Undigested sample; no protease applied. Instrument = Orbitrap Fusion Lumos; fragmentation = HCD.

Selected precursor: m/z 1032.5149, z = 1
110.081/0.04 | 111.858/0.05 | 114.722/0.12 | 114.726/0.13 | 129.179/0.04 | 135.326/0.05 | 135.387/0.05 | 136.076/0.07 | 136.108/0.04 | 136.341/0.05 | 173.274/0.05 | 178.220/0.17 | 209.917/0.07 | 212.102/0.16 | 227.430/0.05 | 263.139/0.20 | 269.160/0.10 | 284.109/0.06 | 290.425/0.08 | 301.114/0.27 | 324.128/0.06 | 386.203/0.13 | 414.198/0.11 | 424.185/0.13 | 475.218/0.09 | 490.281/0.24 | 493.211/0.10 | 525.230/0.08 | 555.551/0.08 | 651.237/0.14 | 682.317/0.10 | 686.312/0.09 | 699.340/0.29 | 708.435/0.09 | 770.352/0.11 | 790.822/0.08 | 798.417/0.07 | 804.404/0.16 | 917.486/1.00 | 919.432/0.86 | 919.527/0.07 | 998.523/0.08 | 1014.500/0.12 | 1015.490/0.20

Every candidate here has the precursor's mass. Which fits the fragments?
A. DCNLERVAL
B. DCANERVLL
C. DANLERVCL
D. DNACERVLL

C
Matches (b and y ions) = 1 for A, 1 for B, 6 for C and 2 for D.

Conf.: 0.99
Annotation: b3 = 301.114, a4 = 386.203, b4 = 414.198, y4 = 490.281, b5-H2O = 525.230, b6-NH3 = 682.317, b6 = 699.340, b7 = 798.417, y8 = 917.486, precursor-H2O = 1014.500, precursor-NH3 = 1015.490